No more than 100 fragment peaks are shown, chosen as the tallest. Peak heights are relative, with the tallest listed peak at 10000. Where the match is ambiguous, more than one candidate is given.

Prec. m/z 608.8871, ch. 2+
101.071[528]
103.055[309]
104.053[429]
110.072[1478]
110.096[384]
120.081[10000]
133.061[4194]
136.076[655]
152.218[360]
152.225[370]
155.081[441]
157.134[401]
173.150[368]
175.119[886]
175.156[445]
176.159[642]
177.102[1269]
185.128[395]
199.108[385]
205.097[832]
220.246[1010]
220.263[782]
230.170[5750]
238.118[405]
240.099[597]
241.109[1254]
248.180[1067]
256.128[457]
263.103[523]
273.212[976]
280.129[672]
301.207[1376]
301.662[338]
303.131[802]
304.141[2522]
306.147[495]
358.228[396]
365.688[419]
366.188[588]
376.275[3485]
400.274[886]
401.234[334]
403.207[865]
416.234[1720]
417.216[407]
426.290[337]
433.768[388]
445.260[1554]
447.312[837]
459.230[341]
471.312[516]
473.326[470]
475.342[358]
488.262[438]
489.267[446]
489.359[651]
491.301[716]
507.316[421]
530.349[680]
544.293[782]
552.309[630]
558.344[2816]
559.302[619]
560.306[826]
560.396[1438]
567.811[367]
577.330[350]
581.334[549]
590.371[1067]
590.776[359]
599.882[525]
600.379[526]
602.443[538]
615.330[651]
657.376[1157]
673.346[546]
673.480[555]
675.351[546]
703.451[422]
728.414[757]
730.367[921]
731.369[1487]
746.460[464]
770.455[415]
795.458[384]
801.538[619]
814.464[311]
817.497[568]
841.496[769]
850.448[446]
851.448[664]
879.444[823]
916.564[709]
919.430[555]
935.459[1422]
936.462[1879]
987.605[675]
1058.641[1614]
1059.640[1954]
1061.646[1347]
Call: [TMT6plex]-AVAADLAK[TMT6plex]
Conf.: good
Next best: [TMT6plex]-ADQALLK[TMT6plex] - speculative
Modifications: a TMT 6/10/11-plex tag on the N-terminus and a TMT 6/10/11-plex tag on K8
Formula: C49[13C]8H99N11[15N]2O15
Calculated monoisotopic mass: 1215.7593 Da
Share of listed intensity explained: 21%
Protein: inorganic diphosphatase (DQK91_20870, A0A6M4XCM7)
Position in protein: 161-168
Measured neutral mass: 1215.760 Da
Stretches of unproven order: A4-D5
Assignments under the best match: 376.275 = y1, 447.312 = y2, 560.396 = y3, 746.460 = y5, 817.497 = y6, 916.564 = y7, 301.207 = b1, 400.274 = b2, 471.312 = b3, 657.376 = b5, 770.455 = b6, 841.496 = b7, 273.212 = a1, 599.882 = parent-H2O++, 230.170 = whole tag, 600.379 = parent-H2O++ M+1

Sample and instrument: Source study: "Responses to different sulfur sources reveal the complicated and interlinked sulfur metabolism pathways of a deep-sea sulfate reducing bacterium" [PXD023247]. In terms of species, the sample is from Oceanidesulfovibrio marinus. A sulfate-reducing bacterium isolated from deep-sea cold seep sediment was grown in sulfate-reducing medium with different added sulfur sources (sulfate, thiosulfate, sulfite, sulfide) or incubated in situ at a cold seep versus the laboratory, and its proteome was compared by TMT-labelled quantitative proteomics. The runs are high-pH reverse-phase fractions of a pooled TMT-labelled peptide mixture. Conditions of this sample: run type: fraction series; strain: CS1; material: cells. Cleavage enzyme: trypsin. MS/MS on Q Exactive Plus, fragmentation by HCD.